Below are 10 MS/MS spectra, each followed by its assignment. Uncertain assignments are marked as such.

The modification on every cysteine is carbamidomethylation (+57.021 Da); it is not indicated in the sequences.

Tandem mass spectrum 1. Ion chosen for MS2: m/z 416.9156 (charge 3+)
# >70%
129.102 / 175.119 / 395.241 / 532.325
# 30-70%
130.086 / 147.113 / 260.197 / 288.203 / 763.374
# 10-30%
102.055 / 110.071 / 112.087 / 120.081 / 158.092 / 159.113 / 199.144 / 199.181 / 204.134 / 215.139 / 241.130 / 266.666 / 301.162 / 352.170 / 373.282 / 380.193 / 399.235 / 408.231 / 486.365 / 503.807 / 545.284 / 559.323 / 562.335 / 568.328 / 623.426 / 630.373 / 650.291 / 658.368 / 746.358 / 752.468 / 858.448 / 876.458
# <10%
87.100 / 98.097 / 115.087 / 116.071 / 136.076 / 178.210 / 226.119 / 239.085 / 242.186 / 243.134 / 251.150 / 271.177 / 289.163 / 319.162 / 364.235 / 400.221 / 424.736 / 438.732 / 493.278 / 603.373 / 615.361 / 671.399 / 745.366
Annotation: [(147.11, "y1"), (260.20, "y2"), (373.28, "y3"), (486.37, "y4"), (568.33, "y9++"), (243.13, "b4++"), (763.37, "b6"), (876.46, "b7"), (438.73, "b7++"), (129.10, "y1-H2O"), (130.09, "y1-NH3"), (242.19, "y2-H2O"), (559.32, "y9-H2O++"), (745.37, "b6-H2O"), (746.36, "b6-NH3"), (858.45, "b7-H2O"), (136.08, "Imm-Y")]
Putative peptide: LN[Deamidated]KQDYLIIK, 70% / LNKQ[Deamidated]DYLIIK, 15%

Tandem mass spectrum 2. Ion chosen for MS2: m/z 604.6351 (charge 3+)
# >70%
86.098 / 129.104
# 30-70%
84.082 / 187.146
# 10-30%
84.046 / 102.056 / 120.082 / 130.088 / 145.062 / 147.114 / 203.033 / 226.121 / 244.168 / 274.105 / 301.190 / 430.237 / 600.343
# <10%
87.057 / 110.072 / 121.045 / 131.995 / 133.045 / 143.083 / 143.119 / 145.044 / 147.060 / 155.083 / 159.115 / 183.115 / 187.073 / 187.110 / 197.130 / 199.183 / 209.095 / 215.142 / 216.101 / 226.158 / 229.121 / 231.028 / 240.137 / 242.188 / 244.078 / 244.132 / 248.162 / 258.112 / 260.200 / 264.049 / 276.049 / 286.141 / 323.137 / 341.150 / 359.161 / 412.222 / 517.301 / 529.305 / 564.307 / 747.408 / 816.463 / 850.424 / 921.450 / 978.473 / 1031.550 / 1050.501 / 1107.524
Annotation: none
Putative peptide: unassigned

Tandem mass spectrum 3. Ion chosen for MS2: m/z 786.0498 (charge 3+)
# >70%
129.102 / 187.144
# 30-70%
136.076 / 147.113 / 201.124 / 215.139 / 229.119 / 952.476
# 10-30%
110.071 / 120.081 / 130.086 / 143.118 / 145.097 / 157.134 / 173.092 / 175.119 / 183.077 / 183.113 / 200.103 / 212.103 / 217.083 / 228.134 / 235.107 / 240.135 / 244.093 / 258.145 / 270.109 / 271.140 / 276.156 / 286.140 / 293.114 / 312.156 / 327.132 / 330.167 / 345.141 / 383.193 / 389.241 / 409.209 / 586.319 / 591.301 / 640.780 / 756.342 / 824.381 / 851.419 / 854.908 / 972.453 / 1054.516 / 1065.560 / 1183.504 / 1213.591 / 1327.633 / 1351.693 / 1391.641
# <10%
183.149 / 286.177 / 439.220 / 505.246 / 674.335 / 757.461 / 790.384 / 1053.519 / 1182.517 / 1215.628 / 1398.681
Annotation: [(147.11, "y1"), (276.16, "y2"), (439.22, "y3"), (824.38, "y7"), (952.48, "y8"), (1065.56, "y9"), (790.38, "y14++"), (854.91, "y15++"), (215.14, "b2"), (286.18, "b3"), (129.10, "y1-H2O"), (130.09, "y1-NH3"), (258.15, "y2-H2O"), (187.14, "a2"), (271.14, "int(AQA)"), (286.14, "int(GDL)"), (136.08, "Imm-Y")]
Putative peptide: TLAQAYENN[Deamidated]GDLLKAENAYEK, 80% / TLAQAYEN[Deamidated]NGDLLKAENAYEK, 15%

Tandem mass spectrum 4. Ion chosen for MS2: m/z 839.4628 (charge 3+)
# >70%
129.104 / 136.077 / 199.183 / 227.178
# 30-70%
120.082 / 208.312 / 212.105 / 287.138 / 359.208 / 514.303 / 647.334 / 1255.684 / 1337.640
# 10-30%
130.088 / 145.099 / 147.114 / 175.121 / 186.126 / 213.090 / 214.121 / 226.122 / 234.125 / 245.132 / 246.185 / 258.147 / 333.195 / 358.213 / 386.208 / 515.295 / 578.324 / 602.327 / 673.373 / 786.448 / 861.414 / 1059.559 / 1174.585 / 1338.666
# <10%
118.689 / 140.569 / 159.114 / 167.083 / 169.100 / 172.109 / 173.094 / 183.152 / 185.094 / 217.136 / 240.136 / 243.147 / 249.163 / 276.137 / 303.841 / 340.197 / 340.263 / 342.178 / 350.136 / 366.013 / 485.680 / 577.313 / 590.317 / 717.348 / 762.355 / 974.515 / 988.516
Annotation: none
Putative peptide: no confident match

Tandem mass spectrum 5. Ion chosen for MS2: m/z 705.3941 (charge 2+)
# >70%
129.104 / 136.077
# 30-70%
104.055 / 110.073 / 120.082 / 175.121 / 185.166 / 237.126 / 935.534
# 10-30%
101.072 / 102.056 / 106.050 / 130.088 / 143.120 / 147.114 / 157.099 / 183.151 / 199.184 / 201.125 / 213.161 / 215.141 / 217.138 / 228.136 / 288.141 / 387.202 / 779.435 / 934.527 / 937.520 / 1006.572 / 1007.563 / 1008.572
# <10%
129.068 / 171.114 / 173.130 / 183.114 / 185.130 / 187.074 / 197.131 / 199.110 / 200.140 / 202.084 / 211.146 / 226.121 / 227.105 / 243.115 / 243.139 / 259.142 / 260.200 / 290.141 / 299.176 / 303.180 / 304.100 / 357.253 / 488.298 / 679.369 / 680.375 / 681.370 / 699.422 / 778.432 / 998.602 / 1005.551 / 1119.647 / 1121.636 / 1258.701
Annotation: none
Putative peptide: none found

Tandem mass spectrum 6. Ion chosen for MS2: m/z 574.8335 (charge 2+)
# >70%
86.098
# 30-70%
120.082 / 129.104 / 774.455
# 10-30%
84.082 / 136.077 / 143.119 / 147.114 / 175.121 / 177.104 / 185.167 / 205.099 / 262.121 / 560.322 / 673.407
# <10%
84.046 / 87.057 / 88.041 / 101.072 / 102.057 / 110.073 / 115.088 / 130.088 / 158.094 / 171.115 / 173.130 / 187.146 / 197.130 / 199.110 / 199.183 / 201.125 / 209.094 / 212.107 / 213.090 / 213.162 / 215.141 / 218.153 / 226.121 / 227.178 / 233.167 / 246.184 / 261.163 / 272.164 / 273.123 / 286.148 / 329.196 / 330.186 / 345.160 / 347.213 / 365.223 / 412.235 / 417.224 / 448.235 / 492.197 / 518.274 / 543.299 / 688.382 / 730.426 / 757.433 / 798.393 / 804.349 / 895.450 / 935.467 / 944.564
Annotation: [(147.11, "y1"), (261.16, "y2"), (171.12, "b1"), (272.16, "b2"), (774.46, "b6"), (129.10, "y1-H2O"), (130.09, "y1-NH3"), (757.43, "b6-NH3"), (143.12, "a1"), (84.08, "Imm-K-NH3"), (86.10, "Imm-L/I"), (87.06, "Imm-N"), (120.08, "Imm-F")]
Putative peptide: [Acetyl]-KTNLFKLNK picked at isotope +1, 35% / [Acetyl]-KTN[Deamidated]LFKLNK, 30% / [Acetyl]-KTNLFKLN[Deamidated]K, 25%

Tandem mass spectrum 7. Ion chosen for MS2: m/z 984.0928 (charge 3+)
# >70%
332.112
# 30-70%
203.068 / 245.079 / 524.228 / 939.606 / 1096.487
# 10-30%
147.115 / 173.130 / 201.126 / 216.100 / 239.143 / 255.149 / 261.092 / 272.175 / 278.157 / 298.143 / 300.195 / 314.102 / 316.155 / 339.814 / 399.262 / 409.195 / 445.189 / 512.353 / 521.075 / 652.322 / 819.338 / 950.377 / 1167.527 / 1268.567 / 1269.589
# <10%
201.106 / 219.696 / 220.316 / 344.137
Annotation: none
Putative peptide: unassigned

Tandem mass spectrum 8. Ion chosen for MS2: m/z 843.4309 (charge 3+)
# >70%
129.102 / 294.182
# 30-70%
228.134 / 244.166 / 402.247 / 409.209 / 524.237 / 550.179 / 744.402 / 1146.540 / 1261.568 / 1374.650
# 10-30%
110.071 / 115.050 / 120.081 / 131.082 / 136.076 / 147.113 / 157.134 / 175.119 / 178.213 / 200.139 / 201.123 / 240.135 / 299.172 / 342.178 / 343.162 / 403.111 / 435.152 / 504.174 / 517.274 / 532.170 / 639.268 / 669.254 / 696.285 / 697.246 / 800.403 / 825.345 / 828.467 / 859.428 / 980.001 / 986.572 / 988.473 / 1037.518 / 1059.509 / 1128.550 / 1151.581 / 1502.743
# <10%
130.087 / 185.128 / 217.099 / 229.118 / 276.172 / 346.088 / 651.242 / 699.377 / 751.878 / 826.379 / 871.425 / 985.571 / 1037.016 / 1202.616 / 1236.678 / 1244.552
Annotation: none
Putative peptide: unidentified

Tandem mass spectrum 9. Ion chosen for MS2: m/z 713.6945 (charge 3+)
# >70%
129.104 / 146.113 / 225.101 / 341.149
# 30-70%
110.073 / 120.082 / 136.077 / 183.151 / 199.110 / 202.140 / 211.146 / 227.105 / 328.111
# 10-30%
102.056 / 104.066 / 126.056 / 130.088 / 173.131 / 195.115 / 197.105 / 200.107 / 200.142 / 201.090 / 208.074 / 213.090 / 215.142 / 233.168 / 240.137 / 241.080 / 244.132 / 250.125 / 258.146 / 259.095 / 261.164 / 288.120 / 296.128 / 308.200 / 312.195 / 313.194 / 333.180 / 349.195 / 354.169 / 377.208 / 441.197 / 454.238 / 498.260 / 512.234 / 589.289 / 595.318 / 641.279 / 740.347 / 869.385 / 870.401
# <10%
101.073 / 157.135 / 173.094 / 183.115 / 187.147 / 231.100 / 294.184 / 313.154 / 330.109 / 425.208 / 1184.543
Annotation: none
Putative peptide: not identified

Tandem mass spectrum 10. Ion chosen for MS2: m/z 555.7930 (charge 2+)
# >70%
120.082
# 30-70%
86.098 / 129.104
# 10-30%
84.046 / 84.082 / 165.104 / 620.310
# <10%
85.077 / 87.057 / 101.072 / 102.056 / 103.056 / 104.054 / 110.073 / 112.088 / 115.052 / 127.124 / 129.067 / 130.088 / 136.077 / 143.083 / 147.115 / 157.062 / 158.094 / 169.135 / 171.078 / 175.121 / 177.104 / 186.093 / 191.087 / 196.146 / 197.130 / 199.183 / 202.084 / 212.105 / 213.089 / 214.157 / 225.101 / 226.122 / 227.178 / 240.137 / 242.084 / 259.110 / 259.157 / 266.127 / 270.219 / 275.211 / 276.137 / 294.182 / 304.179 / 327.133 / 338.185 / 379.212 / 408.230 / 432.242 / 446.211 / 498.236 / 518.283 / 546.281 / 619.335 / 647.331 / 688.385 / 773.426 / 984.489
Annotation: none
Putative peptide: unidentified

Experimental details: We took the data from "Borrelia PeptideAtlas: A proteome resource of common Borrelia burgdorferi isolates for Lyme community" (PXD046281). In terms of species, the sample is from Borreliella burgdorferi. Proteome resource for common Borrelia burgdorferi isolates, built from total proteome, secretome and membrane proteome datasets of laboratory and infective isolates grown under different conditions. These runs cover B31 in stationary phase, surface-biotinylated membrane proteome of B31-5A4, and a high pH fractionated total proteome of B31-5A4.